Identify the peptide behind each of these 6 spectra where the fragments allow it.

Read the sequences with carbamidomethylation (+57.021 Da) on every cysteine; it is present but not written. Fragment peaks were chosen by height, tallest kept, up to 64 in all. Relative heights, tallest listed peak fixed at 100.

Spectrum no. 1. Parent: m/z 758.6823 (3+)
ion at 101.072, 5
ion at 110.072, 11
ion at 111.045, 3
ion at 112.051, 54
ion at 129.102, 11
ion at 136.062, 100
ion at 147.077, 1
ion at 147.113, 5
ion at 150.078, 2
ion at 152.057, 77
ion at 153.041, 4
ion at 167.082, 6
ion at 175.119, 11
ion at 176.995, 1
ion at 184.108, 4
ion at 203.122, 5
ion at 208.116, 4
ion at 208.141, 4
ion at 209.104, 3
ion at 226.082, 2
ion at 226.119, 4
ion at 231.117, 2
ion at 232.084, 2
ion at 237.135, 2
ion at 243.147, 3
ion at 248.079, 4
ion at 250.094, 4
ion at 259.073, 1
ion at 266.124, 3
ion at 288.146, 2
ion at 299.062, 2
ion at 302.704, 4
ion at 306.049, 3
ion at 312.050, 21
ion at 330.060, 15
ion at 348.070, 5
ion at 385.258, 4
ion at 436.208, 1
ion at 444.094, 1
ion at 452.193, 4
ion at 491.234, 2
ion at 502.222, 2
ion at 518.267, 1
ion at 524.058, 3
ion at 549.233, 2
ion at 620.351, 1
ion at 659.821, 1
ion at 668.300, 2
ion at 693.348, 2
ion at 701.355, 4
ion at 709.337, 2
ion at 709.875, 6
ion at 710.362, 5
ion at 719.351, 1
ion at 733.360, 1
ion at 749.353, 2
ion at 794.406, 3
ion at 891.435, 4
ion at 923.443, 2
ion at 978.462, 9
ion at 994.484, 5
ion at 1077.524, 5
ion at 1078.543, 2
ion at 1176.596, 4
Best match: HASSS[+79.9663]PPPQQVVSGTSQSQAGR isolated at M+1 (low); HASS[+79.9663]SPPPQQVVSGTSQSQAGR isolated at M+1 (very low); HAS[+79.9663]SSPPPQQVVSGTSQSQAGR isolated at M+1 (very low)
Protein's organism: Neurospora crassa
Annotated peaks for the leading candidate: 175.119 -> y1+, 518.267 -> y5+, 733.360 -> y7+, 891.435 -> y9+, 978.462 -> y10+, 1077.524 -> y11+, 1176.596 -> y12+, 209.104 -> b2+, 549.233 -> b10++, 452.193 -> b5-H3PO4+, 436.208 -> b9-H3PO4++, 101.072 -> immonium Q, 110.072 -> immonium H

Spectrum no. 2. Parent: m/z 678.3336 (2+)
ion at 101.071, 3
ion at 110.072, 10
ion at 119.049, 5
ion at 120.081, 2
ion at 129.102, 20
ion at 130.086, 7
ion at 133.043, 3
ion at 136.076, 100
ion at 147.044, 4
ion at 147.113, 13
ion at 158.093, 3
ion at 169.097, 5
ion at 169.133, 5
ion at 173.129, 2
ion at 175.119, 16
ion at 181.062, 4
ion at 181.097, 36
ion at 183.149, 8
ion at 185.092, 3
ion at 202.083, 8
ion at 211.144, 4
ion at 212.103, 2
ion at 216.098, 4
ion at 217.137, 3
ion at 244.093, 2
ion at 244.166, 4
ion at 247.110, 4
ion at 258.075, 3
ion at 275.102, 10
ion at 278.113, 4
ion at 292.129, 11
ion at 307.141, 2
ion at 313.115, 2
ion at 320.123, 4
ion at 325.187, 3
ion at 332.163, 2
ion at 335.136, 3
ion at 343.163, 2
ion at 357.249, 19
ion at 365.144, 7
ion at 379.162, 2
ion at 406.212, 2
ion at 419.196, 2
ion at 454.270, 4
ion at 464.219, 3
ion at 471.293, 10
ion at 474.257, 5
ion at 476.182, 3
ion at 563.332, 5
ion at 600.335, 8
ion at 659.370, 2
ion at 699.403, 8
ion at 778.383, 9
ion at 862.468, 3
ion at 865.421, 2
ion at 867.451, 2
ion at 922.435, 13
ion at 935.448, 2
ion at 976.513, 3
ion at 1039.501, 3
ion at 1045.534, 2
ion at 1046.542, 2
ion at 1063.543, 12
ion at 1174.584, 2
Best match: YQSNYVENPIK isolated at M+1 (high)
Mods: none
Chemical formula: C61H91N15O20
Cleavages seen: 8 of 10
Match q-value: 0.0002
Protein's organism: Neurospora crassa
Annotated peaks: 147.113 -> y1+, 357.249 -> y3+, 471.293 -> y4+, 600.335 -> y5+, 699.403 -> y6+, 862.468 -> y7+, 976.513 -> y8+, 1063.543 -> y9+, 292.129 -> b2+, 379.162 -> b3+, 129.102 -> y1-H2O+, 130.086 -> y1-NH3+, 454.270 -> y4-NH3+, 1045.534 -> y9-H2O+, 1174.584 -> y10-NH3+, 275.102 -> b2-NH3+, 476.182 -> b4-NH3+, 183.149 -> internal PI-CO, 202.083 -> internal SN, 211.144 -> internal PI, 212.103 -> internal NP, 216.098 -> internal QS, 244.093 -> internal EN, 278.113 -> internal NY, 325.187 -> internal NPI, 343.163 -> internal VEN, 365.144 -> internal SNY, 101.071 -> immonium Q, 136.076 -> immonium Y, 1046.542 -> y9-H2O+ isotope

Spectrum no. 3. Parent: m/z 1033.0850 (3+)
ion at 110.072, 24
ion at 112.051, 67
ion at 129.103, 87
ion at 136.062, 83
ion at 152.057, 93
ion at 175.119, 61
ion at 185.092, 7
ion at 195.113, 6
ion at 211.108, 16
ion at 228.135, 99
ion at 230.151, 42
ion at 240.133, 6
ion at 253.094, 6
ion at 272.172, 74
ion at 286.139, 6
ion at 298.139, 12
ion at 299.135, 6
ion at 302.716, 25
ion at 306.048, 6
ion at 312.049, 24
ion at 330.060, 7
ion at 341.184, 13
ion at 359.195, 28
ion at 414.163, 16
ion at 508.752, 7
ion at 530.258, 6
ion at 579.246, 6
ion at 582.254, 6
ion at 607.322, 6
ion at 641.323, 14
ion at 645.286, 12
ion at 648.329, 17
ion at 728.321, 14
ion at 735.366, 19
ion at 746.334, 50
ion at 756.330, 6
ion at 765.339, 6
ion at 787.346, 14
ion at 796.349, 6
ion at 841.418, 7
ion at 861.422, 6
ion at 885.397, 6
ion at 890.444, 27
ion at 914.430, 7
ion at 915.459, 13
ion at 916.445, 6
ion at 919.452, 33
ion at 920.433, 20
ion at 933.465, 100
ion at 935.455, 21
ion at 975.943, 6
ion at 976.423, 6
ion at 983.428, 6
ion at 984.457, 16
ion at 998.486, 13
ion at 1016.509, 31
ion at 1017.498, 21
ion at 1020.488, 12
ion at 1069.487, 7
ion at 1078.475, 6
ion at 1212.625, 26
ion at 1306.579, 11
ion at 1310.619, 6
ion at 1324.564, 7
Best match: TKEGNTDPS[+79.9663]STSHPTS[+79.9663]PVT[+79.9663]PTSASSLDR (very low); TKEGNTDPSS[+79.9663]TSHPTS[+79.9663]PVT[+79.9663]PTSASSLDR (very low); TKEGNTDPS[+79.9663]STSHPT[+79.9663]SPVT[+79.9663]PTSASSLDR (very low); TKEGNTDPSS[+79.9663]TSHPT[+79.9663]SPVT[+79.9663]PTSASSLDR (very low)
Annotated peaks for the leading candidate: 175.119 -> y1+, 648.329 -> y6+, 735.366 -> y7+, 933.465 -> y9+, 230.151 -> b2+, 359.195 -> b3+, 530.258 -> b5+, 746.334 -> b7+, 915.459 -> y9-H2O+, 916.445 -> y9-NH3+, 1016.509 -> y10-H3PO4+, 508.752 -> y10-H3PO4++, 1212.625 -> y12-H3PO4+, 341.184 -> b3-H2O+, 728.321 -> b7-H2O+, 286.139 -> internal PTS, 110.072 -> immonium H

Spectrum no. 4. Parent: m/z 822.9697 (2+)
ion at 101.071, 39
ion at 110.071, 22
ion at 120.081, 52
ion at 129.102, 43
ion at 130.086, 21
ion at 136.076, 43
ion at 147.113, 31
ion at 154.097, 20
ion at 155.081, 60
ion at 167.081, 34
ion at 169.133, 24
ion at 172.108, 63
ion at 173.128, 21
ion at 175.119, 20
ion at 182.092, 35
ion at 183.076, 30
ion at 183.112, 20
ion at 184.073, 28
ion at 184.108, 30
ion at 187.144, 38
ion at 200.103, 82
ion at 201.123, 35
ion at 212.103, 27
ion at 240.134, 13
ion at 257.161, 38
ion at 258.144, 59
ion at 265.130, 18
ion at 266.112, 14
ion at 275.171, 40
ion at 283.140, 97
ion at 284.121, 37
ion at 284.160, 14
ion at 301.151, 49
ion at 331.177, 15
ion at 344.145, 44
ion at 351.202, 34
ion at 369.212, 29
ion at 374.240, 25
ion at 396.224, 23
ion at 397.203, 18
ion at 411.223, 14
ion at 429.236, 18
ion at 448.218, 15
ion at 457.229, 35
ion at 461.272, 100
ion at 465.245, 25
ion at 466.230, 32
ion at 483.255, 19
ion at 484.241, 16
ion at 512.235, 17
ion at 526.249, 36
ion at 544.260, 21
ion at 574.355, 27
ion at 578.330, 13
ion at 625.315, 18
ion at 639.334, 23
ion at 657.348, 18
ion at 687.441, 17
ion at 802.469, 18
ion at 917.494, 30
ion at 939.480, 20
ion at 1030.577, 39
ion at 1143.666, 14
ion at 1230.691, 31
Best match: QATISILDDLISVQK isolated at M+1 (high)
Mods: none
Chemical formula: C72H126N18O25
Cleavages seen: 13 of 14
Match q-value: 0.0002
Protein's organism: Neurospora crassa
Annotated peaks: 147.113 -> y1+, 275.171 -> y2+, 374.240 -> y3+, 461.272 -> y4+, 574.355 -> y5+, 687.441 -> y6+, 802.469 -> y7+, 917.494 -> y8+, 1030.577 -> y9+, 1143.666 -> y10+, 1230.691 -> y11+, 200.103 -> b2+, 301.151 -> b3+, 129.102 -> y1-H2O+, 130.086 -> y1-NH3+, 257.161 -> y2-H2O+, 258.144 -> y2-NH3+, 182.092 -> b2-H2O+, 183.076 -> b2-NH3+, 283.140 -> b3-H2O+, 284.121 -> b3-NH3+, 396.224 -> b4-H2O+, 483.255 -> b5-H2O+, 484.241 -> b5-NH3+, 939.480 -> b9-H2O+, 101.071 -> a1+, 172.108 -> a2+, 173.128 -> internal IS-CO, 183.112 -> internal IS-H2O, 201.123 -> internal IS, 344.145 -> internal LDD, 429.236 -> internal SILD, 457.229 -> internal ILDD

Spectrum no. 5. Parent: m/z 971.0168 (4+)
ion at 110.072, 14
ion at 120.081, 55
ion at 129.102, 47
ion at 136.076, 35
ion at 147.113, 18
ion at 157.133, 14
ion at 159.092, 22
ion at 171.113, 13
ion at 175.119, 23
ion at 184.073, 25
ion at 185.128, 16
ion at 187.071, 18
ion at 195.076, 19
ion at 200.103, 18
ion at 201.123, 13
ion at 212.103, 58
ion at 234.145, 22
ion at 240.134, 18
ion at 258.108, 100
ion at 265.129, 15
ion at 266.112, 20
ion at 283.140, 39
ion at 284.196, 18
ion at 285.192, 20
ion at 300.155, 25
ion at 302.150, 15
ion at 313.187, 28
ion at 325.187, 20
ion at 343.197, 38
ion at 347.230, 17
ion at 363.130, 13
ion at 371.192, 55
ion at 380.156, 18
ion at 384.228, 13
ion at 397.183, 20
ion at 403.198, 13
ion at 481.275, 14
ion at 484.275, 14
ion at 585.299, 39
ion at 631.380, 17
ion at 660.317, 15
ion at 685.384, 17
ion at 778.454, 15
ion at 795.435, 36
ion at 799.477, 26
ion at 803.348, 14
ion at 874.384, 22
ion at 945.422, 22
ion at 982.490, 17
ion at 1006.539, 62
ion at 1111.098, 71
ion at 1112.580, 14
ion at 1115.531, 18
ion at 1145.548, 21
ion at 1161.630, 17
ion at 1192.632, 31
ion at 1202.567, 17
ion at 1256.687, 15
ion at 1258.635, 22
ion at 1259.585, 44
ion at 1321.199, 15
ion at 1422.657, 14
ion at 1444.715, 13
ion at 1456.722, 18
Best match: NPANPGFINSLIEKYPELAVVQDADRLDAVGAVGLGR isolated at M+2 (medium); NPANPGFIN[+0.9840]SLIEKYPELAVVQDADRLDAVGAVGLGR isolated at M+1 (very low)
Protein's organism: Neurospora crassa
Annotated peaks for the leading candidate: 175.119 -> y1+, 799.477 -> y9+, 685.384 -> y14++, 1111.098 -> y22++, 1192.632 -> y23++, 1256.687 -> y24++, 1321.199 -> y25++, 1161.630 -> y33+++, 212.103 -> b2+, 283.140 -> b3+, 397.183 -> b4+, 195.076 -> b2-NH3+, 265.129 -> b3-H2O+, 266.112 -> b3-NH3+, 380.156 -> b4-NH3+, 284.196 -> internal LAV, 300.155 -> internal LDA, 302.150 -> internal PGF, 120.081 -> immonium F, 136.076 -> immonium Y

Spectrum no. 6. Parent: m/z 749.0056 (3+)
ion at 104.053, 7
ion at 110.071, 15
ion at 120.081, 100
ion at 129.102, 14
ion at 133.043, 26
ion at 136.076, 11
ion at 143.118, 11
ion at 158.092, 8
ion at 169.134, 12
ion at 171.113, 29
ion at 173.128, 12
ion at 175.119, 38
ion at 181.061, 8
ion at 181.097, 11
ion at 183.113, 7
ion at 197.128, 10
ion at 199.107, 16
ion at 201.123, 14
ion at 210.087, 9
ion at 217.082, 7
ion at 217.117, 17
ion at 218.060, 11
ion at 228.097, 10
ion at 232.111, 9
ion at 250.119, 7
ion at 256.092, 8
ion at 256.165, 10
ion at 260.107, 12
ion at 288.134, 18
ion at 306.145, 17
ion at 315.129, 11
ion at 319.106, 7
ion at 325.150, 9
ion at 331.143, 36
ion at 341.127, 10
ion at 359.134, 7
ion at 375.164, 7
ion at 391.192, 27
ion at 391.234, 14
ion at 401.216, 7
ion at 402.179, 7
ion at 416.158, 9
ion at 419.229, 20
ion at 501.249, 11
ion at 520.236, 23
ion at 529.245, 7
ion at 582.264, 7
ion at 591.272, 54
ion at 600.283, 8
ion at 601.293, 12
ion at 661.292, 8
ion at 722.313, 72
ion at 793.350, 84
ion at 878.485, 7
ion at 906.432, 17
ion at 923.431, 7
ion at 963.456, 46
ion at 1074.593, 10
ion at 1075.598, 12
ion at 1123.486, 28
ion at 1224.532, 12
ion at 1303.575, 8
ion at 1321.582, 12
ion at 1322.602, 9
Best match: LSSSACVAFPTCGLAMAESER isolated at M+1 (high)
Mods: only the fixed ones
Chemical formula: C92H150N26O33S3
Cleavages seen: 12 of 20
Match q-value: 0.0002
Protein's organism: Neurospora crassa
Annotated peaks: 175.119 -> y1+, 391.192 -> y3+, 520.236 -> y4+, 591.272 -> y5+, 722.313 -> y6+, 793.350 -> y7+, 906.432 -> y8+, 963.456 -> y9+, 1123.486 -> y10+, 1224.532 -> y11+, 1321.582 -> y12+, 661.292 -> y12++, 201.123 -> b2+, 923.431 -> b9+, 158.092 -> y1-NH3+, 1303.575 -> y12-H2O+, 183.113 -> b2-H2O+, 173.128 -> a2+, 143.118 -> internal VA-CO, 171.113 -> internal VA, 181.097 -> internal PT-H2O, 199.107 -> internal PT, 217.082 -> internal ES, 218.060 -> internal CG, 232.111 -> internal CV-CO, 260.107 -> internal CV, 319.106 -> internal SAC, 331.143 -> internal ACV, 402.179 -> internal ACVA, 416.158 -> internal PTCG, 529.245 -> internal PTCGL, 600.283 -> internal PTCGLA, 104.053 -> immonium M, 120.081 -> immonium F, 133.043 -> immonium C(cam)

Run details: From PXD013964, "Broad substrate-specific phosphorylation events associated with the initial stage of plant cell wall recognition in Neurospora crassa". The biological source of the sample is Neurospora crassa. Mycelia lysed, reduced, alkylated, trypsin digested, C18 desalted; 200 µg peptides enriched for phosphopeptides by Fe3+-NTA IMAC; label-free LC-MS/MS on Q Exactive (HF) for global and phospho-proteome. Protein cleavage by trypsin.